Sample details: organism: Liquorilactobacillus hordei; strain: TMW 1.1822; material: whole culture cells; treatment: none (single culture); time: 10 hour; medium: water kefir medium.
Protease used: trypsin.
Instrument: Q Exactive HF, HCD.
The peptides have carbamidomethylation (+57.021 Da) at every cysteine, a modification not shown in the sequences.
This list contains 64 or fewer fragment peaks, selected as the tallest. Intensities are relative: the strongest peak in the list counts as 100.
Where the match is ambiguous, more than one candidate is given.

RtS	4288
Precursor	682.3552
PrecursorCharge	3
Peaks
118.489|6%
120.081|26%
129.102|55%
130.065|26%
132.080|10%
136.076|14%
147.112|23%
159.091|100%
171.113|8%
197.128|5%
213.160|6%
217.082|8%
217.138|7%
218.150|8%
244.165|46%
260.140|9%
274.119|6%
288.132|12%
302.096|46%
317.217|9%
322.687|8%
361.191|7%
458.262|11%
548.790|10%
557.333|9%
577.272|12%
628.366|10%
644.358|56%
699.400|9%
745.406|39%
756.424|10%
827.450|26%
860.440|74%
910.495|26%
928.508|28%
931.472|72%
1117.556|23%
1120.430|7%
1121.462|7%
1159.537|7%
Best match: TDKLVAAGATWADTPTEVAK
Confidence: very high, 99%
Theoretical neutral mass: 2044.0477 Da
Mass error: -1.9 ppm
Bond coverage: 15 of 19
Species: Liquorilactobacillus hordei
Stretches of unproven order: T1-D2, K3-L4, P15-E17
Peak assignments: 159.091: Imm-W; 860.440: y8; 931.472: y9; 644.358: y6; 129.102: y1-H2O; 745.406: y7; 928.508: b10; 827.450: b9; 910.495: b10-H2O; 147.112: y1; 1117.556: y10; 288.132: int. TW; 458.262: b4; 628.366: b6; 756.424: b8; 548.790: b11-H2O²⁺; 317.217: y3; 260.140: int. TW-CO; 699.400: b7; 557.333: b5; 322.687: y6²⁺; 217.082: b2; 218.150: y2; 171.113: int. VA; 213.160: int. LV